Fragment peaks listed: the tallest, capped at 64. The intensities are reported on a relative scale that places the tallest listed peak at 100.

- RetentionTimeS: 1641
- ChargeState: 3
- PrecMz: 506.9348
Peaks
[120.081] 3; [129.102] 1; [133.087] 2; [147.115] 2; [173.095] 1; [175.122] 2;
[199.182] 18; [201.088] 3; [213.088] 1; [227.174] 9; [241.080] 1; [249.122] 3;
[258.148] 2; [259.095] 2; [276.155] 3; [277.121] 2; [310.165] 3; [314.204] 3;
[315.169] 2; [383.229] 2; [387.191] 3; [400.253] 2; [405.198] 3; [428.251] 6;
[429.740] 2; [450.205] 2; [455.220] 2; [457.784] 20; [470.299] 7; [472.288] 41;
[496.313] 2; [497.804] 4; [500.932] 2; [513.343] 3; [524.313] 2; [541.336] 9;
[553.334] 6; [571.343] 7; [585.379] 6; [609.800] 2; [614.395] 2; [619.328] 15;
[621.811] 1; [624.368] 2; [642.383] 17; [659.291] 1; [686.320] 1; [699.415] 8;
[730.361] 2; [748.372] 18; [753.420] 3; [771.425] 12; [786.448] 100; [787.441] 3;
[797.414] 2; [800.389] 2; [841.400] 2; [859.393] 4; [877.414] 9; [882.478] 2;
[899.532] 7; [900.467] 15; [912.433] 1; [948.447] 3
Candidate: KLDLTAEELTEEK (confident)
PTMs: none
Formula: C65H111N15O26
Precursor mass error: +0.1 ppm
Explained intensity: 32%
Cleavages seen: 8 of 12
Measured neutral mass: 1517.783 Da
Marked peaks: {"y1-18": 129.10, "y1": 147.12, "y2-18": 258.15, "y2": 276.16, "y5^2+": 310.17, "y3-18": 387.19, "y3": 405.20, "b4": 470.30, "precursor-18^3+": 500.93, "b5-18": 553.33, "b5": 571.34, "y5": 619.33, "b6-18": 624.37, "b6": 642.38, "y6-18": 730.36, "y6": 748.37, "b7-18": 753.42, "b7": 771.43, "y7": 877.41, "b8": 900.47, "y8": 948.45}

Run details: Source species: Actinidia chinensis. Recorded for this sample: material: extracellular vesicles from pollen; treatment: germinated pollen; medium: germination medium (10% sucrose, boric acid, calcium nitrate). Proteolysis: trypsin. Spectra from TripleTOF 6600.